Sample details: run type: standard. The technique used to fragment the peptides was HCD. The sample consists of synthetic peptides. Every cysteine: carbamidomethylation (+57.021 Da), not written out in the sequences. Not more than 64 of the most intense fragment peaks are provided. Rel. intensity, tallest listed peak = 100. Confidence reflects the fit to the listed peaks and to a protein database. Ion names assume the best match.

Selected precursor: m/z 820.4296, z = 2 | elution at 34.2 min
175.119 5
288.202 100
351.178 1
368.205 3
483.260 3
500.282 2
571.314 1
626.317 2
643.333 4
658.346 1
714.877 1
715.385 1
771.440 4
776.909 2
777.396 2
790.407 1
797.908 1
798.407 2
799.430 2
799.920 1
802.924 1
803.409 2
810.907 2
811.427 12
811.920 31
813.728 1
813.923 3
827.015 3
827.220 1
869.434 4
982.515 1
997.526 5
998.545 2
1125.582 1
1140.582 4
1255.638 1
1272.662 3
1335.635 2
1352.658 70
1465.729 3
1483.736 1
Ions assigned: y1 +R 175.119; y2 +L 288.202; y4 +PD 500.282; y5 +A 571.314; y6 +S 658.346; y7 +L 771.440; y9 +PE 997.526; y10 +Q 1125.582; y11 +F 1272.662; y12²⁺ +R 714.877; b3 +PNR 368.205; b5 +FQ 643.333; b7 +PE 869.434; b8 +L 982.515; b10 +SA 1140.582; b12 +PD 1352.658; b13 +L 1465.729; y4-NH3 483.260; y11-NH3 1255.638; b3-NH3 351.178; b5-NH3 626.317; b12-NH3 1335.635; precursor-H2O²⁺ 811.427; precursor-NH3²⁺ 811.920; y12²⁺ M+1 715.385
Proposed peptides: {"PNRFQPELSAPDLR": "99%"}
Modified residues: none; Elemental formula: C72H114N22O22; Theoretical neutral mass: 1638.8478 Da; Error: -1.9 ppm; Bond coverage: 10 of 13; Stretches of unproven order: P1-N2, P6-E7, P11-D12